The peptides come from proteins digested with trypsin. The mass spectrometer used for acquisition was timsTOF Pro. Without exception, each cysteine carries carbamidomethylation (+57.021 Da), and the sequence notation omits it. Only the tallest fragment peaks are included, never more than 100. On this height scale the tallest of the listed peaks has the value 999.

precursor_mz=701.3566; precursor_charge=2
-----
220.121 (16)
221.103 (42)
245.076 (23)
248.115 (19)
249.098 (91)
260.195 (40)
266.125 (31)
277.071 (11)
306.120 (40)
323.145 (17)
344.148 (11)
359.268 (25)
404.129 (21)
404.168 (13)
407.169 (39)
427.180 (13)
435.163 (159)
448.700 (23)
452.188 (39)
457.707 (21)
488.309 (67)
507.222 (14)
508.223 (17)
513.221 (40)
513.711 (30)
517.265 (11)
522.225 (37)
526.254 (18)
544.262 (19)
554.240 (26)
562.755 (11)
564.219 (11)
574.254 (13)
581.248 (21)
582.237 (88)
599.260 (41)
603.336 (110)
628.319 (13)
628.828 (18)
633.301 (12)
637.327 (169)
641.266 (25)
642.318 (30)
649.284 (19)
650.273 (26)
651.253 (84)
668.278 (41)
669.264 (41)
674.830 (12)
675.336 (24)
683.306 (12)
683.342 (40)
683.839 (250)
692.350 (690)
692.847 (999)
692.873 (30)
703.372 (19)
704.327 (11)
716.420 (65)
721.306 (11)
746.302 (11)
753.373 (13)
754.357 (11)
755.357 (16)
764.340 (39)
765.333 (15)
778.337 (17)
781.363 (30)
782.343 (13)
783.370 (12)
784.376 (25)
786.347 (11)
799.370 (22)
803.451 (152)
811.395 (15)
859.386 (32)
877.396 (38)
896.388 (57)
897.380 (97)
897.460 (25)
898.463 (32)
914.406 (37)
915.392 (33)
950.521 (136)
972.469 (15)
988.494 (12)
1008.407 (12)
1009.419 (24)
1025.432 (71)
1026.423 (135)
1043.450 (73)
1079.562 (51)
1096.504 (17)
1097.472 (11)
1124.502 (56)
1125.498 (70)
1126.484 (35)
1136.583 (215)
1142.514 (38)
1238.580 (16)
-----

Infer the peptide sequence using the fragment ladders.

Converting the precursor at m/z 701.3566 (2+) to neutral mass gives 1400.699 Da.

The y ions, taken from the C-terminus, build up from water plus a proton (19.018):
y2 260.195: +241.177 = possibly K + L/I (order not shown)
y3 359.268: +99.073 = V
y4 488.309: +129.041 = E
y5 603.336: +115.027 = D
y6 716.420: +113.084 = L/I
y7 803.451: +87.031 = S
y8 950.521: +147.070 = F
y9 1079.562: +129.041 = E
y10 1136.583: +57.021 = G
MH+ minus the last y ion: 265.12 = possibly H + Q (order not shown)

Start at 1.007 (a proton) and follow the b series from the N-terminus:
b2 266.125: +265.118 = possibly H + Q (order not shown)
b3 323.145: +57.020 = G
b4 452.188: +129.043 = E
b5 599.260: +147.072 = F
b7 799.370: +200.110 = possibly L/I + S, or T + V (order not shown)
b8 914.406: +115.036 = D
b9 1043.450: +129.044 = E
b10 1142.514: +99.064 = V
Final b -> MH+ less water: 241.18 = possibly K + L/I (order not shown)

That gives <gap 265.118>GEFSLDEV<gap 241.177>; these steps do not settle the rest. Each L may be isoleucine.

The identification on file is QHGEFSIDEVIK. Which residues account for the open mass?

Gap 265.118 -> QH (265.117)
Gap 241.177 -> IK (241.179)
The whole peptide comes to 1400.694 Da, against 1400.699 measured.

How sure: very high
Ion assignments:
| m/z | ion |
|---|---|
| 245.076 | internal-DE |
| 248.115 | b2-H2O |
| 249.098 | b2-NH3 |
| 260.195 | y2 |
| 266.125 | b2 |
| 306.120 | b3-NH3 |
| 323.145 | b3 |
| 344.148 | internal-DEV |
| 359.268 | y3 |
| 435.163 | b4-NH3 |
| 448.700 | b8-H2O²⁺ |
| 452.188 | b4 |
| 457.707 | b8²⁺ |
| 488.309 | y4 |
| 513.221 | b9-H2O²⁺ |
| 513.711 | b9-NH3²⁺ |
| 522.225 | b9²⁺ |
| 562.755 | b10-H2O²⁺ |
| 581.248 | b5-H2O |
| 582.237 | b5-NH3 |
| 599.260 | b5 |
| 603.336 | y5 |
| 628.319 | y11-H2O²⁺ |
| 637.327 | y11²⁺ |
| 668.278 | b6-H2O |
| 669.264 | b6-NH3 |
| 692.350 | p-H2O²⁺ |
| 692.847 | p-NH3²⁺ |
| 716.420 | y6 |
| 781.363 | b7-H2O |
| 782.343 | b7-NH3 |
| 799.370 | b7 |
| 803.451 | y7 |
| 896.388 | b8-H2O |
| 897.380 | b8-NH3 |
| 914.406 | b8 |
| 950.521 | y8 |
| 1025.432 | b9-H2O |
| 1026.423 | b9-NH3 |
| 1043.450 | b9 |
| 1079.562 | y9 |
| 1124.502 | b10-H2O |
| 1125.498 | b10-NH3 |
| 1136.583 | y10 |
| 1142.514 | b10 |
| 1238.580 | b11-NH3 |